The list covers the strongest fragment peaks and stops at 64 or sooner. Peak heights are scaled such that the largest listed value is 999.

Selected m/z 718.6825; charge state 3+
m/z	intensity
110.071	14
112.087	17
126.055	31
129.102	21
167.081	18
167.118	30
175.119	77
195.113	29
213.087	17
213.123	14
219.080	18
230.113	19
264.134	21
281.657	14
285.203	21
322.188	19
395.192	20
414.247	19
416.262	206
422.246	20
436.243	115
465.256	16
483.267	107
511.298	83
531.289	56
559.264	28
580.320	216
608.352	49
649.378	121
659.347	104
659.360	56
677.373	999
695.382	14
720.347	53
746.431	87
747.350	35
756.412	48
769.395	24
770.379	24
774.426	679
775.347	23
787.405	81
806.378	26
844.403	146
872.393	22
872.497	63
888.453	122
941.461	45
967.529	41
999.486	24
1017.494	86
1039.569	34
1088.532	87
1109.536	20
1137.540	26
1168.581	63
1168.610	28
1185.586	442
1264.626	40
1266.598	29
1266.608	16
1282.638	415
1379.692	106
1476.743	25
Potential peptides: {"RKES(ph)PPPPPAETQQDGALR": "very likely, 95%"}
Elemental formula: C88H145N28O33P
Calculated monoisotopic mass: 2153.0266 Da
Intensity explained: 78%
Backbone bonds with an ion: 14 of 18
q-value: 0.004
Neutral mass: 2153.026 Da
Stretches of unproven order: R1-K2, S4-P5, G16-L18
Peak annotations:
110.071	14	n/a
112.087	17	immonium R-NH3
126.055	31	n/a
129.102	21	n/a
167.081	18	n/a
167.118	30	PP-CO internal
175.119	77	y1
195.113	29	PP internal
213.087	17	n/a
213.123	14	n/a
219.080	18	n/a
230.113	19	TQ internal
264.134	21	n/a
281.657	14	n/a
285.203	21	b2
322.188	19	n/a
395.192	20	PPAE internal
414.247	19	b3
416.262	206	y4
422.246	20	n/a
436.243	115	b8-H3PO4++
465.256	16	n/a
483.267	107	b4-H3PO4
511.298	83	n/a
531.289	56	y5
559.264	28	n/a
580.320	216	b5-H3PO4
608.352	49	n/a
649.378	121	n/a
659.347	104	y6
659.360	56	n/a
677.373	999	b6-H3PO4
695.382	14	n/a
720.347	53	n/a
746.431	87	n/a
747.350	35	a6
756.412	48	n/a
769.395	24	y7-H2O
770.379	24	y7-NH3
774.426	679	b7-H3PO4
775.347	23	b6
787.405	81	y7
806.378	26	n/a
844.403	146	n/a
872.393	22	n/a
872.497	63	n/a
888.453	122	y8
941.461	45	n/a
967.529	41	n/a
999.486	24	n/a
1017.494	86	y9
1039.569	34	b10-H3PO4
1088.532	87	y10
1109.536	20	n/a
1137.540	26	b10
1168.581	63	n/a
1168.610	28	b11-H3PO4
1185.586	442	y11
1264.626	40	y12-H2O
1266.598	29	b11
1266.608	16	n/a
1282.638	415	y12
1379.692	106	y13
1476.743	25	y14

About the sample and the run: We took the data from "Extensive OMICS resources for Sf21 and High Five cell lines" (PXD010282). The study's record names Spodoptera frugiperda and Trichoplusia ni. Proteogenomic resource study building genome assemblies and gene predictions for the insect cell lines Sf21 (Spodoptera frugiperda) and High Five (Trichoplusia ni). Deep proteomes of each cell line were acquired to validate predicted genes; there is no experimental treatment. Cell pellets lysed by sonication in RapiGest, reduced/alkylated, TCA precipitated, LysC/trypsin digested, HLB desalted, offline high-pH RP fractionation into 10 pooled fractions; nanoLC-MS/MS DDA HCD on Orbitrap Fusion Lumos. Sample details: strain: Sf21; material: cells; extract: tryptic peptides, high pH reversed-phase prefractionated; method: MaxQuant Andromeda peak list, HCD FTMS. The protease here was trypsin. Note that fragments of known charge are reported as if singly charged.